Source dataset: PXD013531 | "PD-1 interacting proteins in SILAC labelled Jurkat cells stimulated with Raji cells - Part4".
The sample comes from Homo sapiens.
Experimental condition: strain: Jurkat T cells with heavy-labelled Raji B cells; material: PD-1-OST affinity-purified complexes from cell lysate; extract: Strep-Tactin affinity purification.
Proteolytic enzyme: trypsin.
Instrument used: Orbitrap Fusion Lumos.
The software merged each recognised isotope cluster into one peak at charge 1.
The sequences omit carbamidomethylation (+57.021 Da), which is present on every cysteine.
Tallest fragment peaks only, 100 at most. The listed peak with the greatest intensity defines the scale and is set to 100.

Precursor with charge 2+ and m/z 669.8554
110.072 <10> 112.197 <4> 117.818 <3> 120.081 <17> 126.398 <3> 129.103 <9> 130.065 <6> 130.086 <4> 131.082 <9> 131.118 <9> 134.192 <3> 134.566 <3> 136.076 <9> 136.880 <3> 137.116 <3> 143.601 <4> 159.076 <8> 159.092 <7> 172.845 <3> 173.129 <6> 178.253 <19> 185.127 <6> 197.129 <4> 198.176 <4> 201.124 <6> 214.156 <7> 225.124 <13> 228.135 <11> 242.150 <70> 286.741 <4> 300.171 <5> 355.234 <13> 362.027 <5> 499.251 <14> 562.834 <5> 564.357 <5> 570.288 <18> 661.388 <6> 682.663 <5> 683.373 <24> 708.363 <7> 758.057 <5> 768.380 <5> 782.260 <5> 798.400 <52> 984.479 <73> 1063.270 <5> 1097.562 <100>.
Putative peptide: LQLWDIAGQER(+10), 99%
PTMs: a heavy SILAC label on R11
Chemical formula: C53[13C]6H93N13[15N]4O18
Monoisotopic mass: 1337.6967 Da
Matched intensity: 65%
Bonds covered: 7 of 10
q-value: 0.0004
Observed mass: 1337.696 Da
Order not shown by the fragments: L1-Q2, G8-E10
Peak annotations: 159.092: W immonium, 185.127: y1, 214.156: a2, 225.124: b2-NH3, 242.150: b2, 300.171: internal-LW, 355.234: b3, 499.251: y4, 570.288: y5, 683.373: y6, 798.400: y7, 984.479: y8, 1097.562: y9